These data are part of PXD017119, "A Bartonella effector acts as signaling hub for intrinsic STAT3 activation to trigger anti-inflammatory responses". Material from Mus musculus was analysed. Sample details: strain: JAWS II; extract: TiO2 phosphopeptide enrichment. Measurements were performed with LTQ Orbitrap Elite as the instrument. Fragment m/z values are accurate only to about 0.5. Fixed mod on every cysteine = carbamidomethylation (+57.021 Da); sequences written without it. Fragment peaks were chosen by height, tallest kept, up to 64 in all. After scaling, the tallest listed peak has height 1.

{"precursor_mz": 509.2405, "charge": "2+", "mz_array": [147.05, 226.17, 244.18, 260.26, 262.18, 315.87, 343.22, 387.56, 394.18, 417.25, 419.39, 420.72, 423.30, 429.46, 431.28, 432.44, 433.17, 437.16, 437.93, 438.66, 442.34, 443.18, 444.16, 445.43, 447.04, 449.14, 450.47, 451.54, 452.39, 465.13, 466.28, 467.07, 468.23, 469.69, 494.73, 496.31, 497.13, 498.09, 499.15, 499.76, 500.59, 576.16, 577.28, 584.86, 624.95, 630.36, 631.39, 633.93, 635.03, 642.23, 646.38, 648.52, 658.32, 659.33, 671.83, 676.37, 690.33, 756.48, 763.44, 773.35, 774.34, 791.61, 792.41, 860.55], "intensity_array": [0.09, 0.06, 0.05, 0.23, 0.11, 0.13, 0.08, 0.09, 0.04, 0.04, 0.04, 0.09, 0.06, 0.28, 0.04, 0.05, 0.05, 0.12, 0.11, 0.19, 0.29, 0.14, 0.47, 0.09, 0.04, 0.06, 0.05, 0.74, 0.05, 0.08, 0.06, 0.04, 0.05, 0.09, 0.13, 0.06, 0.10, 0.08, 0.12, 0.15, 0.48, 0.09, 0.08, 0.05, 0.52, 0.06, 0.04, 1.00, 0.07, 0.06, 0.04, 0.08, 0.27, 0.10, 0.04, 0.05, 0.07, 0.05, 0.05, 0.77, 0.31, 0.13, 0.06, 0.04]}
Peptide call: RSVVS[+79.9663]FDK
Confidence: 98%
Chemical formula: C41H69N12O16P
Error: -2.7 ppm
Cleavages seen: 6 of 7
From protein: Scaffold attachment factor B1 (Safb, D3YXK2)
Species: Mus musculus
Stretches of unproven order: S5-F6
Assignments: 773.35 is b7-H3PO4; 500.59 is parent-H2O²⁺; 774.34 is y6; 442.34 is b4; 658.32 is b6-H3PO4 or y5-NH3; 262.18 is y2; 147.05 is y1; 387.56 is b7-H3PO4²⁺ or y6²⁺; 576.16 is y4; 343.22 is b3; 226.17 is b2-H2O; 763.44 is y7-H3PO4; 676.37 is y6-H3PO4; 431.28 is y7²⁺